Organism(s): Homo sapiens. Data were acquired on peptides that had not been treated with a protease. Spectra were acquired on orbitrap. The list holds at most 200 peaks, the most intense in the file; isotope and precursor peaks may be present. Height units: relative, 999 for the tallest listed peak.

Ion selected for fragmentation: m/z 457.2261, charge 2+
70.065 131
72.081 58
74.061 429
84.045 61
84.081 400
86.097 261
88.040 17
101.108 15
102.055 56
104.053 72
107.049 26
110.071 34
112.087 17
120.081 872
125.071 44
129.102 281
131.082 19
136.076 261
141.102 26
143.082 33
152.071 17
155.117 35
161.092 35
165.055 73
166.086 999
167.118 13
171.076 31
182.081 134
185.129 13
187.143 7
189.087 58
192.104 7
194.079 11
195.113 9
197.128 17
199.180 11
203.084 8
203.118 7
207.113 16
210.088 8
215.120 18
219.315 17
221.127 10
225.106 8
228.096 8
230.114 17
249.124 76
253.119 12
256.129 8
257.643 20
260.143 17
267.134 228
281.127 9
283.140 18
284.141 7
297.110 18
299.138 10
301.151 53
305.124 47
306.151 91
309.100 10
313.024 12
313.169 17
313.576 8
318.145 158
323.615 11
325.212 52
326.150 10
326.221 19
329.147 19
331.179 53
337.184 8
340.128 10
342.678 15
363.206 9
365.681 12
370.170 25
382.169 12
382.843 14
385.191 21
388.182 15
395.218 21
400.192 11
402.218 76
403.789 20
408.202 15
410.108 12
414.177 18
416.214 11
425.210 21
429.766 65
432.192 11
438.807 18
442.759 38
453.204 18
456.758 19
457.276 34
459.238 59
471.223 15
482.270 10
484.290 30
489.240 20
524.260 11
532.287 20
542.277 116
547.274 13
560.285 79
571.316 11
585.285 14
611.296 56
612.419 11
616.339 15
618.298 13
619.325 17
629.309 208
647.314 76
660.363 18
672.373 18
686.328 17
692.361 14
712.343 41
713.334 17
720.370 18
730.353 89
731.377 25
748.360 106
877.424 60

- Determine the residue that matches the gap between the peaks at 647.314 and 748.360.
  Gap of 101.046 observed, consistent with residue mass 101.048 for threonine (T).

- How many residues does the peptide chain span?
  The peptide has 9 residues.

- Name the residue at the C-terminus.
  The residue is phenylalanine (F).

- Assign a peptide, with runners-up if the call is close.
  KMAAGTSTF
ID confidence: 99%
Runners-up: none found

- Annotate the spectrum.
  166.09 (y1), 120.08 (Imm-F), 74.06 (Imm-T), 84.08 (Imm-K-NH3), 267.13 (y2), 629.31 (b7-H2O), 542.28 (b6-H2O), 748.36 (b8), 730.35 (b8-H2O), 560.29 (b6), 402.22 (b4), 647.31 (b7), 249.12 (y2-H2O), 104.05 (Imm-M), 459.24 (b5), 189.09 (internal-TS), 331.18 (b3), 301.15 (internal-AAGT), 161.09 (internal-TS-CO), 143.08 (internal-AA), 171.08 (internal-TS-H2O), 385.19 (b4-NH3), 532.29 (a6), 720.37 (a8), 260.14 (b2), 619.33 (a7), 230.11 (internal-AGT), 313.17 (b3-H2O), 101.11 (a1), 365.68 (b8-H2O++), 203.08 (internal-MA)